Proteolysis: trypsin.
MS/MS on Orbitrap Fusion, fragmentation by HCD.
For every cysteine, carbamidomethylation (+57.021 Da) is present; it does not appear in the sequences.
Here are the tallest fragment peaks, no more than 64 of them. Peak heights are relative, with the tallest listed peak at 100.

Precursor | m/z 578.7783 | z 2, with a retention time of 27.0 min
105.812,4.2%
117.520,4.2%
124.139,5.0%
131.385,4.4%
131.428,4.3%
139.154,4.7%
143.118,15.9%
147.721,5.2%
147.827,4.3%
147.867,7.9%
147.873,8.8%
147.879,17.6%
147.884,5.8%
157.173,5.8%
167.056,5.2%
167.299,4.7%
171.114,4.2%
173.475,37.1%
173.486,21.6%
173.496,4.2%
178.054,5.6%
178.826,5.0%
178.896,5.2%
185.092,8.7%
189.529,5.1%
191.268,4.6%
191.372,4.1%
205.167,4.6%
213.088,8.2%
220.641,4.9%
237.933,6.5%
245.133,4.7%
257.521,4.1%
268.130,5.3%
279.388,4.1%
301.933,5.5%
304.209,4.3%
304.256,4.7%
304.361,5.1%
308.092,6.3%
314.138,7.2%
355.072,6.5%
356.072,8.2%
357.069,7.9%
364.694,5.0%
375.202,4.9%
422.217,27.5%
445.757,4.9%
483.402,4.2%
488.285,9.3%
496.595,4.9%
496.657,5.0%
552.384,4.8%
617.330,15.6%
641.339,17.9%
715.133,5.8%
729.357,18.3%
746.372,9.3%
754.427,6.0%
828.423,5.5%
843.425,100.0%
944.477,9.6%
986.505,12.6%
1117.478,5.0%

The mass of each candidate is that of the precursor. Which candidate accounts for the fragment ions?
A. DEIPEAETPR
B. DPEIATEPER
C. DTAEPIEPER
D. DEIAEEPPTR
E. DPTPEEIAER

E, that is, DPTPEEIAER.

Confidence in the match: 0.99
Peak identities: 185.092 = a(2), 213.088 = b(2), 314.138 = b(3), 375.202 = y(3), 422.217 = y(7)++, 488.285 = y(4), 617.330 = y(5), 729.357 = y(6)-NH3, 746.372 = y(6), 843.425 = y(7), 944.477 = y(8)